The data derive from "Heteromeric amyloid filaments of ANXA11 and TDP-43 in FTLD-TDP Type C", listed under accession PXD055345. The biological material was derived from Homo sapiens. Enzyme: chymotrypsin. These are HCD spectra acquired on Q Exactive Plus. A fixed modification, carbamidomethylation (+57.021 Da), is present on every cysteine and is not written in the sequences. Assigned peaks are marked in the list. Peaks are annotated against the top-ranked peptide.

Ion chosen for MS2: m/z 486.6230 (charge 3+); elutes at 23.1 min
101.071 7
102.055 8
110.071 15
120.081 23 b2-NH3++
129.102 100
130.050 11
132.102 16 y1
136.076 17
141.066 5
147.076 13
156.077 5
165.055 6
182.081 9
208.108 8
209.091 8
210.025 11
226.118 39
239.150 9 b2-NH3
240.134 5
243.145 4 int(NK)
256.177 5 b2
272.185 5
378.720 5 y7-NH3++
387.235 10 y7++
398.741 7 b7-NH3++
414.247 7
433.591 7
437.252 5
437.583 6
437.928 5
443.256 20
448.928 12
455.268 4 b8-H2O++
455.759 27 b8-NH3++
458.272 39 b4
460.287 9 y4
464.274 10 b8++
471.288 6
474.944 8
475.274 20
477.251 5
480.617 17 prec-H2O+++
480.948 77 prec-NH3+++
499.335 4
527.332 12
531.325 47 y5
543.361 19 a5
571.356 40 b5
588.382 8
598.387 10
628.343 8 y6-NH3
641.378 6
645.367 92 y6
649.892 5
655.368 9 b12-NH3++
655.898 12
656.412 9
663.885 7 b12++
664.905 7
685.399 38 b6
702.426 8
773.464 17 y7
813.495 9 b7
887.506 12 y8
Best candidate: VRTTINKNARATL
Conf.: 99%
Elemental formula: C61H112N22O19 | Calculated mass: 1456.8474 Da | Error: -0.2 ppm | Matched intensity: 55% | Backbone bonds with an ion: 8 of 12 | Protein: Large ribosomal subunit protein eL28 (RPL28, P46779) | Order taken from the database: V1-R2, R10-T12